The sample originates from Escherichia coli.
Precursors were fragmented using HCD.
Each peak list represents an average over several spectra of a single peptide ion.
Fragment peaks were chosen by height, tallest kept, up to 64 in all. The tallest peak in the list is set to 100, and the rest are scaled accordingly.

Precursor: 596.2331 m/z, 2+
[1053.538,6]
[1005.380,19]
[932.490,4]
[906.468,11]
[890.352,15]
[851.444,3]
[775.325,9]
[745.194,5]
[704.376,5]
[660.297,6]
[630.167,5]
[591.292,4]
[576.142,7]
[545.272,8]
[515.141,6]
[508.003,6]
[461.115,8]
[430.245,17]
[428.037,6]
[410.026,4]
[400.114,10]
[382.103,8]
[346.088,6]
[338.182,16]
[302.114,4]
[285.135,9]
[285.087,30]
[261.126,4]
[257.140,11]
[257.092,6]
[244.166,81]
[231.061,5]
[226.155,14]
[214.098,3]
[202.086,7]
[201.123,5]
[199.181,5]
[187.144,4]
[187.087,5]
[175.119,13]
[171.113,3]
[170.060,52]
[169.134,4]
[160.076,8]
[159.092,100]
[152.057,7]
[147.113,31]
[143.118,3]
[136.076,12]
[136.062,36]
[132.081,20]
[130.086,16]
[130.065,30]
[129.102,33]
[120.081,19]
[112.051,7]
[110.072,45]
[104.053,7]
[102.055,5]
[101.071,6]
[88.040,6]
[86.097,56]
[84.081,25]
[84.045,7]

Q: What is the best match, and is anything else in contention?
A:
- WDDDDDWPK	99%

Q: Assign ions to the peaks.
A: 84.081 = K-NH3 immonium, 88.040 = D immonium, 129.102 = y1-H2O, 130.086 = y1-NH3, 147.113 = y1, 159.092 = W immonium, 226.155 = y2-H2O, 244.166 = y2, 302.114 = b2, 346.088 = internal-DDD, 430.245 = y3, 461.115 = internal-DDDD, 545.272 = y4, 660.297 = y5, 775.325 = y6, 890.352 = y7, 1005.380 = y8

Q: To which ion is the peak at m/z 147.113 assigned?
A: m/z 147.113 = y1; the last residue (K), charge 1+.

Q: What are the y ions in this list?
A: y1, y2, y3, y4, y5, y6, y7 and y8.